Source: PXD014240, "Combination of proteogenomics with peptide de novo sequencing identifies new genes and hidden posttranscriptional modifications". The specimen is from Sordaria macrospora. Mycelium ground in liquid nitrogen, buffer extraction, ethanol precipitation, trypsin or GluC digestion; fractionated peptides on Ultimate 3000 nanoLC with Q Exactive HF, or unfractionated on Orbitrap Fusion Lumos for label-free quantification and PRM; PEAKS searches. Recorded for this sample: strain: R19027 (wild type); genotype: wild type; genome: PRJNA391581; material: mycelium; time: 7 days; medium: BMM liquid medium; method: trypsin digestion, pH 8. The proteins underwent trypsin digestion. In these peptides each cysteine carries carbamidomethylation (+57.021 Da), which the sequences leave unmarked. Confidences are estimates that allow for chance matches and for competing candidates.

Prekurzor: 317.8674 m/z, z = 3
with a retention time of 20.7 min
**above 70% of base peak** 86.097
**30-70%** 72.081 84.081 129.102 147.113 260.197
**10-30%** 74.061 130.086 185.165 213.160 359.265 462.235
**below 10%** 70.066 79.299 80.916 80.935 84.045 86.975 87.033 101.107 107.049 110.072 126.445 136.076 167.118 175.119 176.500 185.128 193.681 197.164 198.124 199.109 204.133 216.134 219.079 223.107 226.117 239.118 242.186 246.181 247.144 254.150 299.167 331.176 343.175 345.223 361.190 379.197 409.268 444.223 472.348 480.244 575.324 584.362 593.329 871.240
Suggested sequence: KSYTLVLK, probability 99%
Molecular formula: C45H78N10O12; Mass error: +0.3 ppm; Bond coverage: 6 of 7; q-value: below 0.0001; From protein: Probable Xaa-Pro aminopeptidase P (SMACR_08089, A0A8S8ZKU6); Residues: 509-516; Protein's organism: Sordaria macrospora
Ion assignments: 86.097 -> immonium L/I | 84.081 -> immonium K-NH3 | 147.113 -> y1 | 72.081 -> immonium V | 129.102 -> y1-H2O | 260.197 -> y2 | 359.265 -> y3 | 462.235 -> b4-H2O | 130.086 -> y1-NH3 | 185.165 -> internal LV-CO | 74.061 -> y1(2+) | 213.160 -> internal LV | 480.244 -> b4 | 136.076 -> immonium Y | 472.348 -> y4 | 242.186 -> y2-H2O | 593.329 -> b5 | 216.134 -> b2 | 379.197 -> b3 | 361.190 -> b3-H2O | 575.324 -> b5-H2O | 198.124 -> b2-H2O | 199.109 -> b2-NH3 | 101.107 -> a1